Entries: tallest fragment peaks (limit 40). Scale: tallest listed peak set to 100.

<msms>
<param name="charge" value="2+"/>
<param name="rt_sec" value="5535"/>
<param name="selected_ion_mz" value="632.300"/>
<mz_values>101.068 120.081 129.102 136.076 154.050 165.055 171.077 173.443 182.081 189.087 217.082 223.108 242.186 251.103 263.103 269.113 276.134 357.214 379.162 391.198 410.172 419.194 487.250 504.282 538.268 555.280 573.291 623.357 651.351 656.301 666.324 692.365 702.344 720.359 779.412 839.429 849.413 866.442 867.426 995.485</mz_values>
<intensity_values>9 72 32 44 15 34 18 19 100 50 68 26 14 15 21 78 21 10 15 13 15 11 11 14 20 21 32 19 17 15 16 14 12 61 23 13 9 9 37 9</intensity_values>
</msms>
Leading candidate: SELKDFFQSY
ID confidence: 0.99
Cleavages seen: 6 of 9
Peak annotations: 120.08 is Imm-F, 136.08 is Imm-Y, 182.08 is y1, 189.09 is a2, 217.08 is b2, 242.19 is LK internal, 251.10 is y2-H2O, 263.10 is DF internal, 269.11 is y2, 276.13 is FQ internal, 357.21 is LKD internal, 379.16 is y3-H2O, 391.20 is KDF internal, 410.17 is DFF internal, 504.28 is LKDF internal, 538.27 is KDFF internal, 555.28 is b5-H2O, 573.29 is b5, 692.37 is a6, 702.34 is b6-H2O, 720.36 is b6, 839.43 is a7, 849.41 is b7-H2O, 867.43 is b7, 995.49 is b8

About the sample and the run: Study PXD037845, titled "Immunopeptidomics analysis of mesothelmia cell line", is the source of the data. Sample species: Homo sapiens. There was no protease digestion in this experiment. Instrument used: Orbitrap Fusion.